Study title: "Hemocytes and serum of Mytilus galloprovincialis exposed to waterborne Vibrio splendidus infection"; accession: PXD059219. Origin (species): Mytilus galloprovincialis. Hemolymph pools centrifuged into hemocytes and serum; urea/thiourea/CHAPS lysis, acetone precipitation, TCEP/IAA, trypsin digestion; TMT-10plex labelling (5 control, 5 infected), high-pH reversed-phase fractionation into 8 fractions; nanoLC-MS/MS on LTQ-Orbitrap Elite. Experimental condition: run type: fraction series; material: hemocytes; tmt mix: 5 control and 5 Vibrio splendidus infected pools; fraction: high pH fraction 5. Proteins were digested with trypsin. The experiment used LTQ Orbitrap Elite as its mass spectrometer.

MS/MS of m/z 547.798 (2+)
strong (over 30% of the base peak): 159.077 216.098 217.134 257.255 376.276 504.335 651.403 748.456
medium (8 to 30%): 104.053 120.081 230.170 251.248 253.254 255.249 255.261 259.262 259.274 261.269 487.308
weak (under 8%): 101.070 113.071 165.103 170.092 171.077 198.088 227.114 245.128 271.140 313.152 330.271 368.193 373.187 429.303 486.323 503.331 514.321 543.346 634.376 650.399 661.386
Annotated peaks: 376.28 y1 +K(tmt), 504.34 y2 +Q, 651.40 y3 +F, 748.46 y4 +P, 159.08 b2 +TG, 216.10 b3 +G, 486.32 y2-H2O, 487.31 y2-NH3, 634.38 y3-NH3, 198.09 b3-H2O, 217.13 internal PF-CO, 245.13 internal PF, 373.19 internal PFQ, 101.07 immonium Q, 104.05 immonium M, 120.08 immonium F, 230.17 cleaved tag
Peptide candidates:
  TGGMPFQK(tmt) (confidence 99%)
Modifications: a TMT 6/10/11-plex tag on K8
Formula: C46[13C]4H80N11[15N]O13S
Calculated monoisotopic mass: 1093.5793 Da
Share of listed intensity explained: 69%
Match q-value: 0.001